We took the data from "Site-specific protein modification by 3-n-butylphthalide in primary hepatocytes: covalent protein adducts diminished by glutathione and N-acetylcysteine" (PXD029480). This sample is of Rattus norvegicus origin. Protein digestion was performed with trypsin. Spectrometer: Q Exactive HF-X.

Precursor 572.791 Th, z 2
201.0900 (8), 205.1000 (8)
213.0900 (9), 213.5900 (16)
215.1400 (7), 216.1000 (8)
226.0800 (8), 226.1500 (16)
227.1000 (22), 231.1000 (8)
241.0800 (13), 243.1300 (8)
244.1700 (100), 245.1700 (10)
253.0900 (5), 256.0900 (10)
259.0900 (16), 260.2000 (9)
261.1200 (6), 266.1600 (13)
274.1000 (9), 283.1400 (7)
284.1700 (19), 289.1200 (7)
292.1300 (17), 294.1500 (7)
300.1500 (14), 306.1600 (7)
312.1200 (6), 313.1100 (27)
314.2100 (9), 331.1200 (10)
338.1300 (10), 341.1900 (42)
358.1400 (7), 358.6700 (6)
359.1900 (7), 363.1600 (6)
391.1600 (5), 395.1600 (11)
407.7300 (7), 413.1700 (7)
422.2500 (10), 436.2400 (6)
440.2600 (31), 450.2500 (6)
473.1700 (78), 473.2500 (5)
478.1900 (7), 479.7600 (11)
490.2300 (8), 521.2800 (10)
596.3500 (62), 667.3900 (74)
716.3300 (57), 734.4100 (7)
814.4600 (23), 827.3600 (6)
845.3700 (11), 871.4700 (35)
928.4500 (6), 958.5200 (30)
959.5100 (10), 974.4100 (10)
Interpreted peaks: {"284.1700": "y2", "341.1900": "y3", "440.2600": "y4", "596.3500": "y6", "667.3900": "y7", "814.4600": "y8", "407.7300": "y8 2+", "871.4700": "y9", "436.2400": "y9 2+", "958.5200": "y10", "479.7600": "y10 2+", "274.1000": "b3", "331.1200": "b4", "478.1900": "b5", "266.1600": "y2-H2O", "422.2500": "y4-H2O", "256.0900": "b3-H2O", "313.1100": "b4-H2O", "292.1300": "internal SGF"}
Peptide: DASGFAGVVGHK
Estimated confidence: firm, 99%
Not ruled out: n/a
Modifications: none; Calculated monoisotopic mass: 1143.5673 Da; Explained intensity: 42%; Backbone bonds with an ion: 8 of 11; Protein: Peroxisomal multifunctional enzyme type 2 (Hsd17b4, P97852); Protein's organism: Rattus norvegicus; Measured neutral mass: 1143.567 Da; Specificity: one end was not made by the enzyme; Residues whose order the peaks leave open: D1-A2, G7-V8, H11-K12